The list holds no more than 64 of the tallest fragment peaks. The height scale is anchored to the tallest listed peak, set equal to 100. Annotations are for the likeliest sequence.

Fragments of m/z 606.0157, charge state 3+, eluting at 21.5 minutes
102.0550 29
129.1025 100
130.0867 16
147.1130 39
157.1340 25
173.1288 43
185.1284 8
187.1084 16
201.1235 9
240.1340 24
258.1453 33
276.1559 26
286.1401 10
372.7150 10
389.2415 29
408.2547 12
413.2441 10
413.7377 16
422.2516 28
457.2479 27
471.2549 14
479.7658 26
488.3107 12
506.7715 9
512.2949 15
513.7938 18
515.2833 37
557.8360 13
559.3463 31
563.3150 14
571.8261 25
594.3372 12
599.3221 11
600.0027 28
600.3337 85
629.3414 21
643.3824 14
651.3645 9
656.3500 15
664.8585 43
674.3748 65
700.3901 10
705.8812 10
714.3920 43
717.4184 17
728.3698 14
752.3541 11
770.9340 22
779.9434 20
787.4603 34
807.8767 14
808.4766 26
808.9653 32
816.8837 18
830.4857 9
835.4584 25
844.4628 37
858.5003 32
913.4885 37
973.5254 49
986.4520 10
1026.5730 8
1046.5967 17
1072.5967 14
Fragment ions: 102.0550 Imm-E | 129.1025 y1-H2O | 130.0867 y1-NH3 | 147.1130 y1 | 157.1340 internal-AL-CO | 173.1288 internal-TV-CO | 185.1284 internal-AL | 201.1235 internal-TV | 240.1340 b2-H2O | 258.1453 b2 | 276.1559 y2 | 286.1401 internal-VDA | 372.7150 b6^2 | 389.2415 y3 | 413.2441 b7-H2O^2 | 413.7377 b7-NH3^2 | 422.2516 b7^2 | 471.2549 b8-NH3^2 | 479.7658 b8^2 | 488.3107 y4 | 506.7715 b9-NH3^2 | 515.2833 b4 | 559.3463 y5 | 563.3150 b10-NH3^2 | 571.8261 b10^2 | 600.0027 precursor-H2O^3 | 600.3337 precursor-NH3^3 | 629.3414 b11^2 | 643.3824 b5 | 651.3645 y12^2 | 664.8585 b12^2 | 674.3748 y6 | 705.8812 b13-NH3^2 | 714.3920 b13^2 | 770.9340 b14^2 | 779.9434 y14^2 | 787.4603 y7 | 835.4584 b15^2 | 844.4628 y15^2 | 858.5003 y8 | 973.5254 y9 | 1072.5967 y10
Peptide matches:
1. KEEKKTVDALDAVLEK	0.90
Modifications: none | Chemical formula: C79H138N20O28 | Monoisotopic mass: 1814.9989 Da | Intensity explained: 76% | Backbone bonds with an ion: 14 of 15 | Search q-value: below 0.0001 | Protein match: Large ribosomal subunit protein uL3 (rpl3, Q6LX10) | Residues: 119-134 | Observed mass: 1815.025 Da
Further peaks fit a co-eluting peptide: RGVAQSEEEIEEIAKK (3+, m/z 605.99): 512.2949 b5 | 717.4184 y6 | 728.3698 b7 | 986.4520 b9

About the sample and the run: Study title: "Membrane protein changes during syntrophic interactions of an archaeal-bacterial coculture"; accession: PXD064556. The study's record names Nitratidesulfovibrio vulgaris str. Hildenborough and Methanococcus maripaludis S2. Sample details: treatment: monoculture; material: whole cells; medium: CCMA medium, anaerobic, 37 °C; time: stationary phase. Protein digestion was performed with trypsin. For these measurements the instrument was Orbitrap Exploris 480 and fragmentation was done by HCD.